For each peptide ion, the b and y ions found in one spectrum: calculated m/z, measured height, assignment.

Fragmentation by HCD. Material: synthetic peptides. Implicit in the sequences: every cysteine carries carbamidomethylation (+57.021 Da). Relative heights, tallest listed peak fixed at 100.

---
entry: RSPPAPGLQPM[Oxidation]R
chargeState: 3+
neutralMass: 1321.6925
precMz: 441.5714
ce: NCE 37
peaks:
- mz: 171.1002
  intensity: 15
  assignment: "b(3)++"
- mz: 175.1190
  intensity: 21
  assignment: "y(1)"
- mz: 210.1072
  intensity: 4
  assignment: "y(3)++"
- mz: 219.6266
  intensity: 6
  assignment: "b(4)++"
- mz: 244.1404
  intensity: 41
  assignment: "b(2)"
- mz: 255.1452
  intensity: 1
  assignment: "b(5)++"
- mz: 303.6715
  intensity: 2
  assignment: "b(6)++"
- mz: 322.1544
  intensity: 2
  assignment: "y(2)"
- mz: 332.1823
  intensity: 2
  assignment: "b(7)++"
- mz: 341.1932
  intensity: 14
  assignment: "b(3)"
- mz: 407.7156
  intensity: 11
  assignment: "y(7)++"
- mz: 419.2071
  intensity: 46
  assignment: "y(3)"
- mz: 438.2459
  intensity: 6
  assignment: "b(4)"
- mz: 509.2831
  intensity: 100
  assignment: "b(5)"
- mz: 547.2657
  intensity: 14
  assignment: "y(4)"
- mz: 606.3358
  intensity: 1
  assignment: "b(6)"
- mz: 660.3497
  intensity: 6
  assignment: "y(5)"
- mz: 663.3573
  intensity: 50
  assignment: "b(7)"
- mz: 717.3712
  intensity: 17
  assignment: "y(6)"
- mz: 776.4413
  intensity: 6
  assignment: "b(8)"
- mz: 814.4240
  intensity: 6
  assignment: "y(7)"
- mz: 885.4611
  intensity: 1
  assignment: "y(8)"
- mz: 904.4999
  intensity: 1
  assignment: "b(9)"

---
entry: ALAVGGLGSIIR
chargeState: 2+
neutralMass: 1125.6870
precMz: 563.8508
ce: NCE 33
peaks:
- mz: 175.1190
  intensity: 6
  assignment: "y(1)"
- mz: 185.1284
  intensity: 51
  assignment: "b(2)"
- mz: 256.1656
  intensity: 59
  assignment: "b(3)"
- mz: 288.2030
  intensity: 2
  assignment: "y(2)"
- mz: 329.7159
  intensity: 1
  assignment: "y(6)++"
- mz: 355.2340
  intensity: 3
  assignment: "b(4)"
- mz: 358.2267
  intensity: 1
  assignment: "y(7)++"
- mz: 386.7374
  intensity: 1
  assignment: "y(8)++"
- mz: 401.2871
  intensity: 1
  assignment: "y(3)"
- mz: 412.2554
  intensity: 1
  assignment: "b(5)"
- mz: 436.2716
  intensity: 2
  assignment: "y(9)++"
- mz: 469.2769
  intensity: 2
  assignment: "b(6)"
- mz: 471.7902
  intensity: 1
  assignment: "y(10)++"
- mz: 488.3191
  intensity: 3
  assignment: "y(4)"
- mz: 545.3406
  intensity: 22
  assignment: "y(5)"
- mz: 582.3610
  intensity: 1
  assignment: "b(7)"
- mz: 639.3824
  intensity: 1
  assignment: "b(8)"
- mz: 658.4246
  intensity: 6
  assignment: "y(6)"
- mz: 715.4461
  intensity: 19
  assignment: "y(7)"
- mz: 726.4145
  intensity: 1
  assignment: "b(9)"
- mz: 772.4676
  intensity: 100
  assignment: "y(8)"
- mz: 871.5359
  intensity: 28
  assignment: "y(9)"
- mz: 942.5731
  intensity: 26
  assignment: "y(10)"
- mz: 952.5826
  intensity: 1
  assignment: "b(11)"
- mz: 1055.6571
  intensity: 1
  assignment: "y(11)"

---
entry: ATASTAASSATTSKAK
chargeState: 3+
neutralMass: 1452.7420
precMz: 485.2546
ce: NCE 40
peaks:
- mz: 147.1128
  intensity: 36
  assignment: "y(1)"
- mz: 173.0921
  intensity: 100
  assignment: "b(2)"
- mz: 218.1499
  intensity: 21
  assignment: "y(2)"
- mz: 244.1292
  intensity: 11
  assignment: "b(3)"
- mz: 331.1612
  intensity: 15
  assignment: "b(4)"
- mz: 346.2449
  intensity: 21
  assignment: "y(3)"
- mz: 433.2769
  intensity: 34
  assignment: "y(4)"
- mz: 476.2589
  intensity: 9
  assignment: "y(10)++"
- mz: 534.3246
  intensity: 36
  assignment: "y(5)"
- mz: 605.8173
  intensity: 9
  assignment: "y(13)++"
- mz: 635.3723
  intensity: 60
  assignment: "y(6)"
- mz: 706.4094
  intensity: 33
  assignment: "y(7)"
- mz: 793.4414
  intensity: 39
  assignment: "y(8)"
- mz: 880.4734
  intensity: 86
  assignment: "y(9)"
- mz: 951.5106
  intensity: 49
  assignment: "y(10)"
- mz: 1022.5477
  intensity: 35
  assignment: "y(11)"

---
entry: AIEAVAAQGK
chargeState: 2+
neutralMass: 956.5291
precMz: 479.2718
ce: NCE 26
peaks:
- mz: 147.1128
  intensity: 2
  assignment: "y(1)"
- mz: 185.1284
  intensity: 54
  assignment: "b(2)"
- mz: 204.1343
  intensity: 6
  assignment: "y(2)"
- mz: 237.6372
  intensity: 1
  assignment: "y(5)++"
- mz: 287.1714
  intensity: 5
  assignment: "y(6)++"
- mz: 314.1711
  intensity: 18
  assignment: "b(3)"
- mz: 332.1928
  intensity: 9
  assignment: "y(3)"
- mz: 385.2082
  intensity: 12
  assignment: "b(4)"
- mz: 387.2112
  intensity: 1
  assignment: "y(8)++"
- mz: 403.2299
  intensity: 21
  assignment: "y(4)"
- mz: 443.7533
  intensity: 2
  assignment: "y(9)++"
- mz: 474.2671
  intensity: 43
  assignment: "y(5)"
- mz: 484.2766
  intensity: 3
  assignment: "b(5)"
- mz: 555.3137
  intensity: 2
  assignment: "b(6)"
- mz: 573.3355
  intensity: 31
  assignment: "y(6)"
- mz: 626.3508
  intensity: 1
  assignment: "b(7)"
- mz: 644.3726
  intensity: 43
  assignment: "y(7)"
- mz: 773.4152
  intensity: 100
  assignment: "y(8)"
- mz: 886.4993
  intensity: 1
  assignment: "y(9)"

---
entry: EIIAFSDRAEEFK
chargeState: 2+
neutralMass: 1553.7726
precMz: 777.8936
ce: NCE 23
peaks:
- mz: 147.1128
  intensity: 31
  assignment: "y(1)"
- mz: 243.1339
  intensity: 44
  assignment: "b(2)"
- mz: 294.1812
  intensity: 100
  assignment: "y(2)"
- mz: 356.2180
  intensity: 26
  assignment: "b(3)"
- mz: 423.2238
  intensity: 25
  assignment: "y(3)"
- mz: 427.2551
  intensity: 20
  assignment: "b(4)"
- mz: 564.7697
  intensity: 7
  assignment: "y(9)++"
- mz: 574.3235
  intensity: 7
  assignment: "b(5)"
- mz: 600.2882
  intensity: 25
  assignment: "y(10)++"
- mz: 623.3035
  intensity: 5
  assignment: "y(5)"
- mz: 631.3066
  intensity: 14
  assignment: "b(11)++"
- mz: 656.8303
  intensity: 75
  assignment: "y(11)++"
- mz: 713.3723
  intensity: 22
  assignment: "y(12)++"
- mz: 776.3825
  intensity: 14
  assignment: "b(7)"
- mz: 779.4046
  intensity: 45
  assignment: "y(6)"
- mz: 894.4316
  intensity: 5
  assignment: "y(7)"
- mz: 981.4636
  intensity: 25
  assignment: "y(8)"
- mz: 1003.5208
  intensity: 7
  assignment: "b(9)"
- mz: 1128.5320
  intensity: 33
  assignment: "y(9)"
- mz: 1132.5634
  intensity: 24
  assignment: "b(10)"
- mz: 1199.5691
  intensity: 31
  assignment: "y(10)"
- mz: 1261.6060
  intensity: 69
  assignment: "b(11)"
- mz: 1312.6532
  intensity: 16
  assignment: "y(11)"
- mz: 1408.6743
  intensity: 23
  assignment: "b(12)"

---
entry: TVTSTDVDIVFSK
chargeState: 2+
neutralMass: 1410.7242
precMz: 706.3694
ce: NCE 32
peaks:
- mz: 147.1128
  intensity: 9
  assignment: "y(1)"
- mz: 201.1234
  intensity: 100
  assignment: "b(2)"
- mz: 234.1448
  intensity: 23
  assignment: "y(2)"
- mz: 302.1711
  intensity: 17
  assignment: "b(3)"
- mz: 381.2133
  intensity: 47
  assignment: "y(3)"
- mz: 389.2031
  intensity: 1
  assignment: "b(4)"
- mz: 480.2816
  intensity: 39
  assignment: "y(4)"
- mz: 512.2715
  intensity: 1
  assignment: "y(9)++"
- mz: 593.3657
  intensity: 22
  assignment: "y(5)"
- mz: 605.2777
  intensity: 1
  assignment: "b(6)"
- mz: 704.3461
  intensity: 3
  assignment: "b(7)"
- mz: 708.3926
  intensity: 26
  assignment: "y(6)"
- mz: 807.4611
  intensity: 19
  assignment: "y(7)"
- mz: 819.3730
  intensity: 1
  assignment: "b(8)"
- mz: 922.4880
  intensity: 22
  assignment: "y(8)"
- mz: 932.4571
  intensity: 1
  assignment: "b(9)"
- mz: 1023.5357
  intensity: 24
  assignment: "y(9)"
- mz: 1110.5677
  intensity: 24
  assignment: "y(10)"
- mz: 1211.6154
  intensity: 60
  assignment: "y(11)"

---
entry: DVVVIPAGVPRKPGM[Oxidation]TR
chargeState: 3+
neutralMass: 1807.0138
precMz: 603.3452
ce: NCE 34
peaks:
- mz: 175.1190
  intensity: 7
  assignment: "y(1)"
- mz: 215.1026
  intensity: 51
  assignment: "b(2)"
- mz: 276.1666
  intensity: 1
  assignment: "y(2)"
- mz: 314.1711
  intensity: 56
  assignment: "b(3)"
- mz: 413.2395
  intensity: 23
  assignment: "b(4)"
- mz: 479.7662
  intensity: 2
  assignment: "y(8)++"
- mz: 526.3235
  intensity: 2
  assignment: "b(5)"
- mz: 557.8111
  intensity: 3
  assignment: "y(10)++"
- mz: 577.2762
  intensity: 1
  assignment: "y(5)"
- mz: 593.3297
  intensity: 4
  assignment: "y(11)++"
- mz: 641.8561
  intensity: 100
  assignment: "y(12)++"
- mz: 698.3981
  intensity: 32
  assignment: "y(13)++"
- mz: 705.3712
  intensity: 1
  assignment: "y(6)"
- mz: 747.9323
  intensity: 39
  assignment: "y(14)++"
- mz: 797.4665
  intensity: 21
  assignment: "y(15)++"

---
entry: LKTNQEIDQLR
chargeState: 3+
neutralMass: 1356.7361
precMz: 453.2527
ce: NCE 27
peaks:
- mz: 175.1190
  intensity: 11
  assignment: "y(1)"
- mz: 242.1863
  intensity: 9
  assignment: "b(2)"
- mz: 266.1479
  intensity: 1
  assignment: "y(4)++"
- mz: 288.2030
  intensity: 10
  assignment: "y(2)"
- mz: 293.1714
  intensity: 2
  assignment: "b(5)++"
- mz: 322.6899
  intensity: 2
  assignment: "y(5)++"
- mz: 343.2340
  intensity: 2
  assignment: "b(3)"
- mz: 357.6927
  intensity: 9
  assignment: "b(6)++"
- mz: 416.2616
  intensity: 29
  assignment: "y(3)"
- mz: 531.2885
  intensity: 100
  assignment: "y(4)"
- mz: 585.3355
  intensity: 9
  assignment: "b(5)"
- mz: 622.8333
  intensity: 12
  assignment: "y(10)++"
- mz: 644.3726
  intensity: 44
  assignment: "y(5)"
- mz: 714.3781
  intensity: 27
  assignment: "b(6)"
- mz: 773.4152
  intensity: 9
  assignment: "y(6)"

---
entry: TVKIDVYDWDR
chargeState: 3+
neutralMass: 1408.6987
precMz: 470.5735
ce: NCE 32
peaks:
- mz: 175.1190
  intensity: 37
  assignment: "y(1)"
- mz: 201.1234
  intensity: 9
  assignment: "b(2)"
- mz: 238.6162
  intensity: 1
  assignment: "y(3)++"
- mz: 279.1683
  intensity: 3
  assignment: "b(5)++"
- mz: 290.1459
  intensity: 17
  assignment: "y(2)"
- mz: 296.1297
  intensity: 1
  assignment: "y(4)++"
- mz: 328.7025
  intensity: 1
  assignment: "b(6)++"
- mz: 329.2183
  intensity: 4
  assignment: "b(3)"
- mz: 377.6614
  intensity: 2
  assignment: "y(5)++"
- mz: 442.3024
  intensity: 6
  assignment: "b(4)"
- mz: 476.2252
  intensity: 77
  assignment: "y(3)"
- mz: 557.3293
  intensity: 28
  assignment: "b(5)"
- mz: 591.2521
  intensity: 100
  assignment: "y(4)"
- mz: 605.2986
  intensity: 4
  assignment: "y(9)++"
- mz: 654.8328
  intensity: 1
  assignment: "y(10)++"
- mz: 656.3978
  intensity: 24
  assignment: "b(6)"
- mz: 754.3155
  intensity: 30
  assignment: "y(5)"
- mz: 819.4611
  intensity: 1
  assignment: "b(7)"
- mz: 853.3839
  intensity: 4
  assignment: "y(6)"
- mz: 934.4880
  intensity: 1
  assignment: "b(8)"
- mz: 968.4108
  intensity: 7
  assignment: "y(7)"
- mz: 1081.4949
  intensity: 4
  assignment: "y(8)"

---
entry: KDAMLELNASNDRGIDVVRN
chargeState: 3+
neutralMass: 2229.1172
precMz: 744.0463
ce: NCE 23
peaks:
- mz: 133.0608
  intensity: 26
  assignment: "y(1)"
- mz: 244.1292
  intensity: 14
  assignment: "b(2)"
- mz: 315.1663
  intensity: 7
  assignment: "b(3)"
- mz: 446.2068
  intensity: 12
  assignment: "b(4)"
- mz: 464.7698
  intensity: 19
  assignment: "y(8)++"
- mz: 487.2987
  intensity: 25
  assignment: "y(4)"
- mz: 559.2908
  intensity: 12
  assignment: "b(5)"
- mz: 602.3256
  intensity: 6
  assignment: "y(5)"
- mz: 658.3393
  intensity: 9
  assignment: "y(12)++"
- mz: 688.3334
  intensity: 9
  assignment: "b(6)"
- mz: 715.3608
  intensity: 31
  assignment: "y(13)++"
- mz: 771.9028
  intensity: 46
  assignment: "y(14)++"
- mz: 801.4175
  intensity: 7
  assignment: "b(7)"
- mz: 836.4241
  intensity: 70
  assignment: "y(15)++"
- mz: 872.4202
  intensity: 32
  assignment: "b(16)++"
- mz: 892.9661
  intensity: 69
  assignment: "y(16)++"
- mz: 958.4863
  intensity: 26
  assignment: "y(17)++"
- mz: 971.4886
  intensity: 8
  assignment: "b(18)++"
- mz: 986.4976
  intensity: 10
  assignment: "b(9)"
- mz: 994.0049
  intensity: 60
  assignment: "y(18)++"
- mz: 1049.5391
  intensity: 11
  assignment: "b(19)++"
- mz: 1051.5184
  intensity: 100
  assignment: "y(19)++"

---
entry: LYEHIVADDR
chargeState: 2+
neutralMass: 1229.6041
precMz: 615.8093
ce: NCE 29
peaks:
- mz: 175.1190
  intensity: 34
  assignment: "y(1)"
- mz: 277.1547
  intensity: 21
  assignment: "b(2)"
- mz: 290.1459
  intensity: 78
  assignment: "y(2)"
- mz: 405.1729
  intensity: 5
  assignment: "y(3)"
- mz: 406.1973
  intensity: 3
  assignment: "b(3)"
- mz: 413.2143
  intensity: 71
  assignment: "y(7)++"
- mz: 476.2100
  intensity: 33
  assignment: "y(4)"
- mz: 477.7356
  intensity: 27
  assignment: "y(8)++"
- mz: 543.2562
  intensity: 40
  assignment: "b(4)"
- mz: 559.2673
  intensity: 33
  assignment: "y(9)++"
- mz: 575.2784
  intensity: 100
  assignment: "y(5)"
- mz: 656.3402
  intensity: 25
  assignment: "b(5)"
- mz: 688.3624
  intensity: 75
  assignment: "y(6)"
- mz: 755.4086
  intensity: 12
  assignment: "b(6)"
- mz: 825.4213
  intensity: 45
  assignment: "y(7)"
- mz: 826.4457
  intensity: 10
  assignment: "b(7)"
- mz: 941.4727
  intensity: 15
  assignment: "b(8)"
- mz: 954.4639
  intensity: 40
  assignment: "y(8)"
- mz: 1056.4996
  intensity: 5
  assignment: "b(9)"
- mz: 1117.5272
  intensity: 6
  assignment: "y(9)"

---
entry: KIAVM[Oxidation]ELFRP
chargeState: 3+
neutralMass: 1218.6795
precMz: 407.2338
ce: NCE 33
peaks:
- mz: 116.0706
  intensity: 10
  assignment: "y(1)"
- mz: 210.1237
  intensity: 2
  assignment: "y(3)++"
- mz: 242.1863
  intensity: 3
  assignment: "b(2)"
- mz: 272.1717
  intensity: 12
  assignment: "y(2)"
- mz: 280.1673
  intensity: 7
  assignment: "b(5)++"
- mz: 313.2234
  intensity: 8
  assignment: "b(3)"
- mz: 412.2918
  intensity: 61
  assignment: "b(4)"
- mz: 419.2401
  intensity: 100
  assignment: "y(3)"
- mz: 532.3242
  intensity: 39
  assignment: "y(4)"
- mz: 546.2995
  intensity: 6
  assignment: "y(9)++"
- mz: 559.3272
  intensity: 7
  assignment: "b(5)"
- mz: 661.3668
  intensity: 42
  assignment: "y(5)"
- mz: 688.3698
  intensity: 11
  assignment: "b(6)"
- mz: 808.4022
  intensity: 2
  assignment: "y(6)"

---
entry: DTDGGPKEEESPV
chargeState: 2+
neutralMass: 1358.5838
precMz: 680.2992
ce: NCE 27
peaks:
- mz: 118.0863
  intensity: 1
  assignment: "y(1)"
- mz: 215.1390
  intensity: 100
  assignment: "y(2)"
- mz: 217.0819
  intensity: 3
  assignment: "b(2)"
- mz: 302.1711
  intensity: 12
  assignment: "y(3)"
- mz: 332.1089
  intensity: 1
  assignment: "b(3)"
- mz: 336.1534
  intensity: 1
  assignment: "b(7)++"
- mz: 389.1303
  intensity: 1
  assignment: "b(4)"
- mz: 446.1518
  intensity: 2
  assignment: "b(5)"
- mz: 465.1960
  intensity: 1
  assignment: "b(9)++"
- mz: 529.7173
  intensity: 1
  assignment: "b(10)++"
- mz: 543.2045
  intensity: 1
  assignment: "b(6)"
- mz: 573.2333
  intensity: 3
  assignment: "b(11)++"
- mz: 621.7596
  intensity: 4
  assignment: "b(12)++"
- mz: 671.2995
  intensity: 7
  assignment: "b(7)"
- mz: 800.3421
  intensity: 2
  assignment: "b(8)"
- mz: 914.4465
  intensity: 3
  assignment: "y(8)"
- mz: 929.3847
  intensity: 8
  assignment: "b(9)"
- mz: 971.4680
  intensity: 1
  assignment: "y(9)"
- mz: 1028.4895
  intensity: 2
  assignment: "y(10)"
- mz: 1058.4272
  intensity: 10
  assignment: "b(10)"
- mz: 1143.5165
  intensity: 2
  assignment: "y(11)"
- mz: 1145.4594
  intensity: 42
  assignment: "b(11)"